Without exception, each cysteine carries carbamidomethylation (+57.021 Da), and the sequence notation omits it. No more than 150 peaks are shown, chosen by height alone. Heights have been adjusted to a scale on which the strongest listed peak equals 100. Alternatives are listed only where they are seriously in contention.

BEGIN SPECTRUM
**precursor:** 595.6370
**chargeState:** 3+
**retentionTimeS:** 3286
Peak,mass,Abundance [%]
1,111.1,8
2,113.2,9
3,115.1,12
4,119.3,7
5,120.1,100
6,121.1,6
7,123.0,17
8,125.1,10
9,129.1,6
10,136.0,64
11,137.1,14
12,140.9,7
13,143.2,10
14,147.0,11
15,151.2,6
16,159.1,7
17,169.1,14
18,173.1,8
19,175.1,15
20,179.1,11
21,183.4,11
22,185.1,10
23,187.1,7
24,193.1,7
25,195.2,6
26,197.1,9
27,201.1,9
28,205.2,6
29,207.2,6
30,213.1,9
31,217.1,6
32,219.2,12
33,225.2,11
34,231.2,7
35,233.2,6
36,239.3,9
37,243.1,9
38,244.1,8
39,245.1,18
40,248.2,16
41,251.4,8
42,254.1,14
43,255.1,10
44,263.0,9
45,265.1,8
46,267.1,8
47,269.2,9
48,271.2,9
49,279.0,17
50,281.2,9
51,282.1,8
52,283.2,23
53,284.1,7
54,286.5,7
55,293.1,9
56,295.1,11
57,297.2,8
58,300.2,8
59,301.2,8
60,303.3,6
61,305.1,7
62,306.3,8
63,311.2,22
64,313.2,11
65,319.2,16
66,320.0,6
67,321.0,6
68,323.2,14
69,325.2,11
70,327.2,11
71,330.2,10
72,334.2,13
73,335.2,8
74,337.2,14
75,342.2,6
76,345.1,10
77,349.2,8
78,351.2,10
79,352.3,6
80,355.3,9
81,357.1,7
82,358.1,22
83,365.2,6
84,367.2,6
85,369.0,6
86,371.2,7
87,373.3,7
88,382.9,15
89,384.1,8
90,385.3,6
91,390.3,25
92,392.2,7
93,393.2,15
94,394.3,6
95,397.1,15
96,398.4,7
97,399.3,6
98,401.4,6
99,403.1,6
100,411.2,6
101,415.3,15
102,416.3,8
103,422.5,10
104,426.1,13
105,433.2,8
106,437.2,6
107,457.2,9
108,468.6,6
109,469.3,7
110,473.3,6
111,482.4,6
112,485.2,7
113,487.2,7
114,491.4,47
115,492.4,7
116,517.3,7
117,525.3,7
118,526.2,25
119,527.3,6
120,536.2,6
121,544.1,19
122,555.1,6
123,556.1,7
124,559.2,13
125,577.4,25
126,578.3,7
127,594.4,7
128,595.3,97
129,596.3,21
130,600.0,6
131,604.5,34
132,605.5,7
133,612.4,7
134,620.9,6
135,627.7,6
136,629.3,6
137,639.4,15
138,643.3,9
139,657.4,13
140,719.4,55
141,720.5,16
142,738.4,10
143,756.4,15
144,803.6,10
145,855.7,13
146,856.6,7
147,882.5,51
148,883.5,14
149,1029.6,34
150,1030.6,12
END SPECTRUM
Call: EGIDELVFYDITAATK
Probability correct: 0.99
Competing matches: none
Modified residues: none; Formula: C81H125N17O28; Cleavages seen: 12 of 15; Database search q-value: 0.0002; Protein match: Imidazole glycerol phosphate synthase subunit HisF (hisF, P57206); Residues: 42-57; Precursor neutral mass: 1783.889 Da; Order not shown by the fragments: E1-G2, E5-L6, T15-K16
Peak annotations:
m/z 120.1: immonium F
m/z 129.1: y1-H2O
m/z 136.0: immonium Y
m/z 159.1: a2
m/z 169.1: b2-H2O
m/z 187.1: b2
m/z 231.2: y2-NH3
m/z 248.2: y2
m/z 300.2: b3
m/z 319.2: y3
m/z 390.3: y4
m/z 415.3: b4
m/z 473.3: y5-H2O
m/z 491.4: y5
m/z 492.4: y5 isotope
m/z 526.2: b5-H2O
m/z 527.3: b5-H2O isotope
m/z 604.5: y6
m/z 605.5: y6 isotope
m/z 657.4: b6
m/z 719.4: y7
m/z 720.5: y7 isotope
m/z 738.4: b7-H2O
m/z 756.4: b7
m/z 882.5: y8
m/z 883.5: y8 isotope
m/z 1029.6: y9
m/z 1030.6: y9 isotope

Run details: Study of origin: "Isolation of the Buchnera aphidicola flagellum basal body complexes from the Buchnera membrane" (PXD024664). The sample originates from Buchnera aphidicola str. APS (Acyrthosiphon pisum). Sample conditions: strain: APS (symbiont of Acyrthosiphon pisum); material: Buchnera cells isolated from pea aphids; host: Acyrthosiphon pisum line LSR1, 4th instar. enzyme=trypsin. Instrument used: Orbitrap Fusion. Fragment masses are of low resolution, good to about 0.5 m/z.